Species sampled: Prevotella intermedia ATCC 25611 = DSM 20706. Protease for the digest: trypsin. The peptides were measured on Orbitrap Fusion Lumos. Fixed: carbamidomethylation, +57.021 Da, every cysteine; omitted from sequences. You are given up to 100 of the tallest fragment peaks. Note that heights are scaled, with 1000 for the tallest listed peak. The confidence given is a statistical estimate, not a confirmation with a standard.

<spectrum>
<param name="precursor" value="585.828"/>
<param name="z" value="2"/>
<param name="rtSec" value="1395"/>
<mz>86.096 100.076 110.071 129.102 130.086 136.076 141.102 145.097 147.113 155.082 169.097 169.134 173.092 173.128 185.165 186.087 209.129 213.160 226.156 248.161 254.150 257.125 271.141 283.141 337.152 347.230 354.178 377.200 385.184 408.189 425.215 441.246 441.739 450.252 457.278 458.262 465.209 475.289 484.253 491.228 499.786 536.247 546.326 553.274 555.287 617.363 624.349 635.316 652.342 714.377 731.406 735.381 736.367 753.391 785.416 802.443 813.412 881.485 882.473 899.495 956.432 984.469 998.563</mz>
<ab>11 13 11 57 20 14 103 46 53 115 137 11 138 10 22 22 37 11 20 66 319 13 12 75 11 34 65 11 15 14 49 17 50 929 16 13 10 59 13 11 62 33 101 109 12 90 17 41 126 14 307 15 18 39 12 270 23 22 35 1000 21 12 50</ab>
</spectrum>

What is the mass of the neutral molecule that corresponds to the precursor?
With 1.00728 as the proton mass, (m/z − 1.00728) × 2 = 1169.641 Da.

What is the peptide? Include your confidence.
ATVPANAAQVTK - 99%

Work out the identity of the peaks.
y9 = 899.495, y9++ = 450.252, b3-H2O = 254.150, y7 = 731.406, y8 = 802.443, b2 = 173.092, int(PA) = 169.097, b2-H2O = 155.082, int(PANAAQ) = 553.274, int(PA-CO) = 141.102, y5 = 546.326, y6 = 617.363, int(PAN) = 283.141, y2 = 248.161, int(PANA) = 354.178, y10++ = 499.786, y4 = 475.289, y1-H2O = 129.102, y1 = 147.113, y9-NH3++ = 441.739, y10 = 998.563, int(PANAA) = 425.215, a2 = 145.097, y9-NH3 = 882.473, y3 = 347.230, y9-H2O = 881.485, int(AN) = 186.087, y1-NH3 = 130.086, y9-H2O++ = 441.246, y4-H2O = 457.278, int(NAAQ) = 385.184, y7-NH3 = 714.377, int(ANA) = 257.125, y4-NH3 = 458.262, int(AAQ) = 271.141, y8-NH3 = 785.416

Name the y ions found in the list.
y1, y2, y3, y4, y5, y6, y7, y8, y9 and y10.

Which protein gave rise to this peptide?
Probable zinc protease pqqL (PI172_0425, A0AAD1BGP7), residues 247 to 258 (other genes whose proteins hold it: 12).